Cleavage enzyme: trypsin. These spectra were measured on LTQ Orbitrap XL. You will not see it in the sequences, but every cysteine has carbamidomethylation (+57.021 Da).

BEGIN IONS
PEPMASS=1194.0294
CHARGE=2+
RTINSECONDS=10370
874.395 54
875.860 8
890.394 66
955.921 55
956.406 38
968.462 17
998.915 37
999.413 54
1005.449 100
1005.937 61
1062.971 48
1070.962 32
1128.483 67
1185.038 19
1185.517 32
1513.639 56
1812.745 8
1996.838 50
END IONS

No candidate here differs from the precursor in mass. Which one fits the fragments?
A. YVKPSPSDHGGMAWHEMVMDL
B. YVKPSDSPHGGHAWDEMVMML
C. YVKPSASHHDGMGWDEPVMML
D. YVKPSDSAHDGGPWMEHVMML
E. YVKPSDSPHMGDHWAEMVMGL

Selected: A, YVKPSPSDHGGMAWHEMVMDL.

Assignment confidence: 0.99
Marked peaks: {"y7": 874.40, "y13": 1513.64, "y16": 1812.75, "y18": 1996.84, "y18++": 998.92, "y19++": 1062.97, "b16++": 890.39, "b17++": 955.92, "b18++": 1005.45, "b19++": 1070.96, "b20++": 1128.48, "precursor-H2O++": 1185.04, "precursor-NH3++": 1185.52, "y18++ 13C": 999.41}